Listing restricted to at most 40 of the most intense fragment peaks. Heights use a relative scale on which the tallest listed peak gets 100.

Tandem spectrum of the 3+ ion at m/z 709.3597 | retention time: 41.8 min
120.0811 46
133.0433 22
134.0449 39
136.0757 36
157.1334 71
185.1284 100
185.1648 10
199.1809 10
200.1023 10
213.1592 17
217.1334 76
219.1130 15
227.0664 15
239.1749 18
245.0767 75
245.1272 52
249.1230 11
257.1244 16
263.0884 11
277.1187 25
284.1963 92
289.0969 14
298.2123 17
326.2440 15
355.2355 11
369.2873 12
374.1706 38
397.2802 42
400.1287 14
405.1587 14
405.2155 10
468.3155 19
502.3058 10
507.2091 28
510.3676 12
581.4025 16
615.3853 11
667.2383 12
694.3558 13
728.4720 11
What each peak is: 134.0449 (y1 +D); 263.0884 (y2 +E); 507.2091 (y4 +PF); 667.2383 (y5 +C[Carbamidomethyl]); 185.1284 (b2 +AL); 284.1963 (b3 +V); 397.2802 (b4 +L); 510.3676 (b5 +I); 581.4025 (b6 +A); 728.4720 (b7 +F); 245.0767 (y2-H2O); 157.1334 (a2); 369.2873 (a4); 185.1648 (internal LV-CO); 200.1023 (internal AQ); 213.1592 (internal LV); 217.1334 (internal PF-CO); 219.1130 (internal AF); 245.1272 (internal PF); 249.1230 (internal FE-CO); 257.1244 (internal QQ); 277.1187 (internal FE); 289.0969 (internal QC[Carbamidomethyl]); 298.2123 (internal LIA); 326.2440 (internal LVL); 374.1706 (internal PFE); 405.1587 (internal C[Carbamidomethyl]PF); 405.2155 (internal QYL); 120.0811 (F immonium); 133.0433 (C(cam) immonium); 136.0757 (Y immonium)
Top hit: ALVLIAFAQYLQQC[Carbamidomethyl]PFED (confident, 99%)
Modified residues: carbamidomethylation on C14
Theoretical neutral mass: 2125.0554 Da
Intensity explained: 89%
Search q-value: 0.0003
From protein: Albumin (ALB, P02768)
Taxon: Homo sapiens
Cleavage: one end was not made by the enzyme

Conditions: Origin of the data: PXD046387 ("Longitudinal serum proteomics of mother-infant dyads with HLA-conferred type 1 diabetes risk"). The sample was obtained from Homo sapiens. Sample conditions: material: serum; clinical group: HLA-conferred type 1 diabetes risk; time: time of delivery. The proteins were cleaved with trypsin. MS/MS on Q Exactive HF, fragmentation by HCD.